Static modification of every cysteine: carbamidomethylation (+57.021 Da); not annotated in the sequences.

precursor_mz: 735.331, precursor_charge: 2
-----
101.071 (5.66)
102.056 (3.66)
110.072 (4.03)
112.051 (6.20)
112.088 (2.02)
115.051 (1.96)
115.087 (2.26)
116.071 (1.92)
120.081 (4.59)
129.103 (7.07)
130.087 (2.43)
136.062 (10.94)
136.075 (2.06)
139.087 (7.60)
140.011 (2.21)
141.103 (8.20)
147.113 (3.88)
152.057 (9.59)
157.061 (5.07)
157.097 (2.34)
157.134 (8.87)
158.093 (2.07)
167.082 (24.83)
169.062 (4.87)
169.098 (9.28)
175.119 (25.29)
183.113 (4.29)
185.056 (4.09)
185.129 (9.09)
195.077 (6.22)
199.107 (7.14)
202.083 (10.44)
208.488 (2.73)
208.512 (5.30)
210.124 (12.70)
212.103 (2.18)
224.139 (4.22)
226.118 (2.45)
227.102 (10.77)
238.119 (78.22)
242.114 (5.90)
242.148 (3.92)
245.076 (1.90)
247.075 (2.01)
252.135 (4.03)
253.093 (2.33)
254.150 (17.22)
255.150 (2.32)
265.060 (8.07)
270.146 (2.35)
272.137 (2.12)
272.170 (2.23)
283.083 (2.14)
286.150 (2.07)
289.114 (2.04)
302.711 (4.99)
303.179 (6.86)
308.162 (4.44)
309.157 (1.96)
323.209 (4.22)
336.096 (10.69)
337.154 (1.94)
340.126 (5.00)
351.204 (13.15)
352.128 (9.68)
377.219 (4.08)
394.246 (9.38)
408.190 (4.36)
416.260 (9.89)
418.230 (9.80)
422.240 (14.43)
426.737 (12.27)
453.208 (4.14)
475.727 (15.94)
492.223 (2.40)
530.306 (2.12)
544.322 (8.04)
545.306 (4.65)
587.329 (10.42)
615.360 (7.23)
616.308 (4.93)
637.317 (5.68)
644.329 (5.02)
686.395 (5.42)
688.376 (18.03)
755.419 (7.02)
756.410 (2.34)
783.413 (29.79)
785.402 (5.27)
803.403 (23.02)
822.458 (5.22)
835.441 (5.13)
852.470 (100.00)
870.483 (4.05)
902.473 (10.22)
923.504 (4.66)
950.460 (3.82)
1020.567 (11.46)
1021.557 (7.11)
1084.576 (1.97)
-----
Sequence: ALS[Phospho]PAPS[Phospho]AAQLQR, 0.99
Mods: phosphorylation on S3 and phosphorylation on S7
Formula: C56H98N18O24P2
Share of listed intensity explained: 38%
Bonds covered: 9 of 12
Taxon: Neurospora crassa
Precursor neutral mass: 1468.647 Da
Order not fixed by the main ion series: A1-L2, P4-A5, P6-S7
Annotated peaks: 101.071 Q immonium | 112.088 R-NH3 immonium | 157.134 a2 | 158.093 y1-NH3 | 175.119 y1 | 185.129 b2 | 254.150 b3-H3PO4 | 286.150 y2-NH3 | 303.179 y2 | 336.096 internal-S[Phospho]PA | 351.204 b4-H3PO4 | 352.128 b3 | 416.260 y3 | 422.240 b5-H3PO4 | 426.737 y8-H3PO4(2+) | 475.727 y8(2+) | 544.322 y4 | 615.360 y5 | 686.395 y6 | 755.419 y7-H3PO4 | 852.470 y8-H3PO4 | 923.504 y9-H3PO4 | 950.460 y8 | 1020.567 y10-H3PO4

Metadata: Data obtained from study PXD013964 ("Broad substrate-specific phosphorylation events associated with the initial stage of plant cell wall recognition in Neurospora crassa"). Sampled organism(s): Neurospora crassa. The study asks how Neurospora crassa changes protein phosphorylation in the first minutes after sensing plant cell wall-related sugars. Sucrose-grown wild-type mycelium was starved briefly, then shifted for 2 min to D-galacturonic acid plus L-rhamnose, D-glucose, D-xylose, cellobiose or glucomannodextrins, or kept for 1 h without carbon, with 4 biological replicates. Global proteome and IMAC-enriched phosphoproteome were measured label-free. Proteins were proteolysed with trypsin. The peptides were measured on Q Exactive.